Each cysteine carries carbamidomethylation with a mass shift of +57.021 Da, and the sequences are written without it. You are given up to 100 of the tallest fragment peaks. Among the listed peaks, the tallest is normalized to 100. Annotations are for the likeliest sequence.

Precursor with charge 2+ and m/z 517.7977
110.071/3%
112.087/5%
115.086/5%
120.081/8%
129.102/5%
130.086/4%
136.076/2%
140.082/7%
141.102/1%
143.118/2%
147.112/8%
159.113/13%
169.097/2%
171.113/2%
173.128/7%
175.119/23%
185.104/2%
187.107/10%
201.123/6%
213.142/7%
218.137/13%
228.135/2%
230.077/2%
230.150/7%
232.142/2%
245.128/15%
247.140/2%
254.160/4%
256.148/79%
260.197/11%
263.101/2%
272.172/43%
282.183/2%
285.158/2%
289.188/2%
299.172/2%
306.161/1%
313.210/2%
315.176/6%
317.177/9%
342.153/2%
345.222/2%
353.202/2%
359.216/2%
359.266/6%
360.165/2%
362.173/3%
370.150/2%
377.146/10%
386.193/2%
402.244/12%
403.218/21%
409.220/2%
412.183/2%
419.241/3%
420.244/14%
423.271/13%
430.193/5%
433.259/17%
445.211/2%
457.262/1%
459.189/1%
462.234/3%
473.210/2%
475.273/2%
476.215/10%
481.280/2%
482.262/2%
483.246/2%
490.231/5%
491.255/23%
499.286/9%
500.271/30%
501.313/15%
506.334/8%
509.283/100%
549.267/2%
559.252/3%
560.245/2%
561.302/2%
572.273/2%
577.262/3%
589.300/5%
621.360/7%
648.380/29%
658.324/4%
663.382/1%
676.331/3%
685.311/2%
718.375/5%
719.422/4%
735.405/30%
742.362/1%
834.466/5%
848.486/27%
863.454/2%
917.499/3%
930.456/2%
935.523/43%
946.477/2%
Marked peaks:
- 509.283: precursor-NH3²⁺
- 935.523: y8
- 735.405: y6
- 848.486: y7
- 159.113: a2
- 260.197: y2
- 476.215: int. NDFV
- 187.107: b2
- 377.146: int. NDF
- 120.081: Imm-F
- 506.334: y4
- 147.112: y1
- 621.360: y5
- 359.266: y3
- 129.102: y1-H2O
- 490.231: int. LNDF
- 718.375: y6-NH3
- 430.193: int. SLND
- 658.324: b6-H2O
- 130.086: y1-NH3
- 362.173: int. DFV
- 676.331: b6
- 282.183: b3-H2O
- 169.097: b2-H2O
Match: VSLNDFVIK (confidence 99%)
Chemical formula: C48H79N11O14
Monoisotopic mass: 1033.5808 Da
Share of listed intensity explained: 38%
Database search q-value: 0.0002
Observed mass: 1033.581 Da

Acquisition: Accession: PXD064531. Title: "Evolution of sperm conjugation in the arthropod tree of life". Conditions of this sample: organism: Cuerna striata; material: spermatostyles (pooled from several males); extract: SDS-PAGE gel slice, in-gel tryptic digest; fraction: gel slice 3. Protein digestion was performed with trypsin. Acquisition was done on Orbitrap Fusion Lumos.